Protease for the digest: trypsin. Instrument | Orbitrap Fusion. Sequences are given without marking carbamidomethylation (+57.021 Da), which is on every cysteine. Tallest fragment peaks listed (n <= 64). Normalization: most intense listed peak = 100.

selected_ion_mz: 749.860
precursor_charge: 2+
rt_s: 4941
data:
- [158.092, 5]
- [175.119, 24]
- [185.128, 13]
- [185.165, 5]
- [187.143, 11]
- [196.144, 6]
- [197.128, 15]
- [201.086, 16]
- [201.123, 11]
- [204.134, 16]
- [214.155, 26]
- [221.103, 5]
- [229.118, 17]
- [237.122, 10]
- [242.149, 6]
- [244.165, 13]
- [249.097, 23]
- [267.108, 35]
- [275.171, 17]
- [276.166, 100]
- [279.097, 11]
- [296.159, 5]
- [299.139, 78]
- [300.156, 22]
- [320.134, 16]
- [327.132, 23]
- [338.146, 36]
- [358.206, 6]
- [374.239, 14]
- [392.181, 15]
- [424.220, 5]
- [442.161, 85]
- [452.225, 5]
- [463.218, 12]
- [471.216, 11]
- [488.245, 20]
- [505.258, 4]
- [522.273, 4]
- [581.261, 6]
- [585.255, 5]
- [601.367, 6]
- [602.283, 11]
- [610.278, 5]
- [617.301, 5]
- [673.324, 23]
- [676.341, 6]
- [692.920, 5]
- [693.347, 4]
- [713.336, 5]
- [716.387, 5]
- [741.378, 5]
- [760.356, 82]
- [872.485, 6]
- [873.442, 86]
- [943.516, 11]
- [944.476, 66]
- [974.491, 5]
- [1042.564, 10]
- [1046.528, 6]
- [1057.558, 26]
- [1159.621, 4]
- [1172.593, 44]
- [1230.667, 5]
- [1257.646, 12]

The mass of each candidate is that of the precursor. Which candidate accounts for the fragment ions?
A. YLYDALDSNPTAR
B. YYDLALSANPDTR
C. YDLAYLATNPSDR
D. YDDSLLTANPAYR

YYDLALSANPDTR, candidate B.

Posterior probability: 99%
Fragment assignments: 158.092 y1-17, 175.119 y1, 185.128 int(LA), 201.123 int(LS), 229.118 int(DL), 276.166 y2, 279.097 int(YD), 299.139 a2, 300.156 int(DLA), 327.132 b2, 392.181 int(YDL), 442.161 b3, 463.218 int(YDLA), 471.216 y4-17, 488.245 y4, 602.283 y5, 673.324 y6, 760.356 y7, 873.442 y8, 944.476 y9, 1057.558 y10, 1172.593 y11
Likely co-fragmented peptide: QIAENAGVDGAVVAGK [z=2] - 204.134 y2, 242.149 b2, 275.171 y3, 374.239 y4, 601.367 y7, 716.387 y8, 872.485 y10, 943.516 y11, 1257.646 y14